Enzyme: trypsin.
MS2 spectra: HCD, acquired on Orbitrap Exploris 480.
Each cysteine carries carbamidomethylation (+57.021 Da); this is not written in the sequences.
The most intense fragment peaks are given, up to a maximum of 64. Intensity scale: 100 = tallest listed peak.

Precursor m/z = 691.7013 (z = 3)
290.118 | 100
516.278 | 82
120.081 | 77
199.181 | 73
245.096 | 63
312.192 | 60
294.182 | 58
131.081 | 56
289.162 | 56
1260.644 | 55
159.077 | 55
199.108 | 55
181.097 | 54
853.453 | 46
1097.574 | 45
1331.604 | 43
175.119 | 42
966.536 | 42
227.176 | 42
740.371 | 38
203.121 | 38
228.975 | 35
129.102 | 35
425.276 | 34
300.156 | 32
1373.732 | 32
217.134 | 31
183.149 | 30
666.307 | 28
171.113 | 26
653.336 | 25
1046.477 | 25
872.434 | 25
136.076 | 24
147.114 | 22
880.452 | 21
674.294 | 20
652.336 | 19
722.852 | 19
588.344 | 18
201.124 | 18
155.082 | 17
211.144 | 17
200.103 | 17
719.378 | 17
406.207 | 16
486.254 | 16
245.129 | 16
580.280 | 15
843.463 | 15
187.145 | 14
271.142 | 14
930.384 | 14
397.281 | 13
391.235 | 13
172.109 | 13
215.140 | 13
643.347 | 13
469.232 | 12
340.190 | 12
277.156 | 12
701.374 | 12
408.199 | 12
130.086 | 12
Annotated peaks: y(1)-H2O (129.10); y(1)-NH3 (130.09); a(2) (131.08); immonium Y (136.08); y(1) (147.11); b(2) (159.08); b(3) (290.12); int. PTI-H2O (294.18); int. PTI (312.19); int. LYM (408.20); int. PTIL (425.28); y(5) (516.28); int. PTILY (588.34); y(6) (653.34); int. PTILYM (719.38); y(7) (740.37); y(8) (853.45); y(9) (966.54); y(10) (1097.57); y(11) (1260.64); y(12) (1373.73)
Candidate: SAMVPTILYMILSHPNASK
Conf.: 99%
Molecular formula: C93H153N23O26S2 | Theoretical neutral mass: 2072.0799 Da | Mass error: +1.1 ppm | Matched intensity: 43% | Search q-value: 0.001 | Termini: one end was not made by the enzyme | Stretches of unproven order: S1-A2, V4-I7, P15-S18